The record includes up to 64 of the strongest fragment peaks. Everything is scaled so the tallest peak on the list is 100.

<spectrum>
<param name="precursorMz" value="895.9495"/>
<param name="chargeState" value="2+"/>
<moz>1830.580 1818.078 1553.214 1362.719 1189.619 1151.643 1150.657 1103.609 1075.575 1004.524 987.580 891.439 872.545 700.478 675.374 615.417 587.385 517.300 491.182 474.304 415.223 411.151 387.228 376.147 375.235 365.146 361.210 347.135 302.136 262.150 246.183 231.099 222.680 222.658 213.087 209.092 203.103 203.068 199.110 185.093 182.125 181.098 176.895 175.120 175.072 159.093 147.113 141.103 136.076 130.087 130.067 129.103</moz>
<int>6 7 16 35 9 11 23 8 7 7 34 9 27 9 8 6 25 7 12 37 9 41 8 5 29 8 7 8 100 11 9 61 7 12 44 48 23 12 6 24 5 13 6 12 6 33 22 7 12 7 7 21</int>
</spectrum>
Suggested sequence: EPSDPDYDTALLVLSR [very likely]
Mods: none; Calculated monoisotopic mass: 1789.8734 Da; Mass error: +6.2 ppm; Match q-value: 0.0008; Protein match: Uncharacterized protein (SMACR_06085, A0A8S8ZPP3); Location: 405-420; Order not fixed by the main ion series: E1-D4, P5-D6, T9-A10
Ion assignments: 136.076 [immonium Y], 175.120 [y1], 199.110 [a2], 209.092 [b2-H2O], 262.150 [y2], 375.235 [y3], 376.147 [int. PDY], 411.151 [b4-H2O], 474.304 [y4], 587.385 [y5], 700.478 [y6], 872.545 [y8], 987.580 [y9], 1150.657 [y10], 1362.719 [y12]

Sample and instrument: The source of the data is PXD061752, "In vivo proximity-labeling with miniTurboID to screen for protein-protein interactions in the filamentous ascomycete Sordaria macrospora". The biological material was derived from Sordaria macrospora. The sample: material: mycelium, biotin affinity-enriched proteins; medium: Biomalt maize medium. The digesting enzyme was trypsin. The mass spectrometer was Q Exactive HF. The peak lists were processed by MaxQuant, which moves fragments of known charge to their 1+ m/z.